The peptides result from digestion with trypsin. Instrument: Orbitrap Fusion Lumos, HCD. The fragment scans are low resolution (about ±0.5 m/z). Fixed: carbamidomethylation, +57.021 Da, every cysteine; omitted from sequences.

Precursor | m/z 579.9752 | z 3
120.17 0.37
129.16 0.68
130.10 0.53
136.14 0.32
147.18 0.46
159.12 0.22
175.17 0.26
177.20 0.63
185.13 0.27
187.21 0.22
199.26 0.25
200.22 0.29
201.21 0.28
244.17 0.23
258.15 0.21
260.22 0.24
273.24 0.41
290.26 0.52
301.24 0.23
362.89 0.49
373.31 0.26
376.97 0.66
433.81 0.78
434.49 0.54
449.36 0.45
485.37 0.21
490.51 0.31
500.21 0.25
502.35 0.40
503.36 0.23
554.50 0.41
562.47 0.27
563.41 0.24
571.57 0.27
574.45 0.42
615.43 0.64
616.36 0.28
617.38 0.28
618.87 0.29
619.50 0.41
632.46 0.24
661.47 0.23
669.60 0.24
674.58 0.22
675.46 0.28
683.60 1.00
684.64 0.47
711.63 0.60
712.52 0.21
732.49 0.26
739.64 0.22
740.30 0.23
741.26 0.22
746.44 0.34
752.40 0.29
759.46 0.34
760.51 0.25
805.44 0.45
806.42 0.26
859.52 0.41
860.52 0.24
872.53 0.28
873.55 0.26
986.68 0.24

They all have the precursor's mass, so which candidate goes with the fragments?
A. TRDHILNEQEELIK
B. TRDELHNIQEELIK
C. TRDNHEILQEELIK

B, TRDELHNIQEELIK. How many b and y ions does each candidate match? 15 for A, 22 for B and 19 for C.

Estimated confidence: secure
Fragment assignments: y1-H2O (129.16) | y1 (147.18) | b3++ or y3++ (187.21) | b2 (258.15) | y2 (260.22) | y3 (373.31) | b6++ (376.97) | b7++ (433.81) | b8++ (490.51) | y4 (502.35) | b9++ (554.50) | y9++ (562.47) | b5 (615.43) | b5 13C (616.36) | b10++ or y10++ (618.87) | b11-H2O++ or y11-H2O++ (674.58) | y11++ or b11++ (683.60) | b6 (752.40) | y6 (759.46) | y7 (872.53) | y8 (986.68)